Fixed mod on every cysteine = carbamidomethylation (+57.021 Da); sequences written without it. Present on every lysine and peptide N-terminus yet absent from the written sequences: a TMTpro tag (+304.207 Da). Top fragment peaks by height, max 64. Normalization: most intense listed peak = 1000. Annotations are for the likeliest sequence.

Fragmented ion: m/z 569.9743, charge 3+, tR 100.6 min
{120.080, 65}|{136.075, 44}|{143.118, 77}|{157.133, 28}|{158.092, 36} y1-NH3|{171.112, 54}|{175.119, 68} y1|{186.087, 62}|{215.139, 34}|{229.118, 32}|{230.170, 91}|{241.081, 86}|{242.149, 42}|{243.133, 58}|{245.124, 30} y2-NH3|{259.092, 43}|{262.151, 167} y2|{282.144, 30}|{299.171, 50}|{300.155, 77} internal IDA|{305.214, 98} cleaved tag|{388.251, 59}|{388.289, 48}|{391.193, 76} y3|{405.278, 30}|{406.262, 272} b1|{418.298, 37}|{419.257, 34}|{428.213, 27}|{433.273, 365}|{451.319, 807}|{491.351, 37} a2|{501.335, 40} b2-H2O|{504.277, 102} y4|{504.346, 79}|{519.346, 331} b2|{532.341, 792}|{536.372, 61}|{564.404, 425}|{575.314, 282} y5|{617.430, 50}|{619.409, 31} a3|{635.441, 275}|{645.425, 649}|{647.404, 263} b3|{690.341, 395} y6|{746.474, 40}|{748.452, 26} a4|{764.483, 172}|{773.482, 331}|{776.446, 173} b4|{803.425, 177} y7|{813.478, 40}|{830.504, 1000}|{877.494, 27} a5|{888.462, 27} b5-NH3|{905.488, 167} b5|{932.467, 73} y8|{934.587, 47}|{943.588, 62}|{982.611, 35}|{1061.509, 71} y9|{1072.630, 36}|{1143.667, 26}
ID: TLQEEIDALESR, 0.99
Theoretical neutral mass: 1706.9011 Da
Error: -0.0 ppm
Share of listed intensity explained: 33%
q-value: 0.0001
Species: Mus musculus
Observed mass: 1706.901 Da
Stretches of unproven order: none

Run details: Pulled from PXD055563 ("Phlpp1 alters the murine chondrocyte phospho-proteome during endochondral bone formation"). The sample derives from Mus musculus. Conditions of this sample: material: chondrocytes; extract: total protein (unenriched); fraction: 12. Digestion was done with trypsin. Instrument | Orbitrap Fusion Lumos.